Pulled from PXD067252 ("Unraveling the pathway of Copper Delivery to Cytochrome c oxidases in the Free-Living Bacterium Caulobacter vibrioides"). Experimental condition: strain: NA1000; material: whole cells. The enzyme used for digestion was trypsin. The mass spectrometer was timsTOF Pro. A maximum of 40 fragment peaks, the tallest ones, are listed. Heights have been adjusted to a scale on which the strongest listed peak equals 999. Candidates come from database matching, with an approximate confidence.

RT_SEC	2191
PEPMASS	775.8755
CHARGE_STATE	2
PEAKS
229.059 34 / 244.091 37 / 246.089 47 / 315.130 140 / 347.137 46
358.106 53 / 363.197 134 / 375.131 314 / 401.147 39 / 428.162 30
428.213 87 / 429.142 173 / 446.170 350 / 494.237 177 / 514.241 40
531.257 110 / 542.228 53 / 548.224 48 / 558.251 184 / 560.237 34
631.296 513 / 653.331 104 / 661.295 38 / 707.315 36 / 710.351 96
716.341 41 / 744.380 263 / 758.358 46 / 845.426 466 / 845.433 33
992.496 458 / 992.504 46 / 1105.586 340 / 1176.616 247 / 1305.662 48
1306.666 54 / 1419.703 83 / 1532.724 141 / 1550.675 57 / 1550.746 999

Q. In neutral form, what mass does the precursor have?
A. 1549.736 Da, calculated as (m/z − 1.00728) × 2.

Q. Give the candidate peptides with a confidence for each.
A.
* MNEALFTIHMTSR [99%]

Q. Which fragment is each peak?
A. 244.091 is NE internal; 246.089 is b2; 315.130 is NEA internal; 347.137 is a3; 358.106 is b3-17; 363.197 is y3; 375.131 is b3; 428.162 is b4-18; 428.213 is NEAL internal; 429.142 is b4-17; 446.170 is b4; 494.237 is y4; 542.228 is b5-17; 631.296 is y5; 653.331 is y11^2; 710.351 is y12^2; 744.380 is y6; 845.433 is y7; 992.496 is y8; 1105.586 is y9; 1176.616 is y10; 1305.662 is y11; 1306.666 is y11 13C; 1419.703 is y12; 1550.746 is parent

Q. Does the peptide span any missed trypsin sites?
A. Count: 0.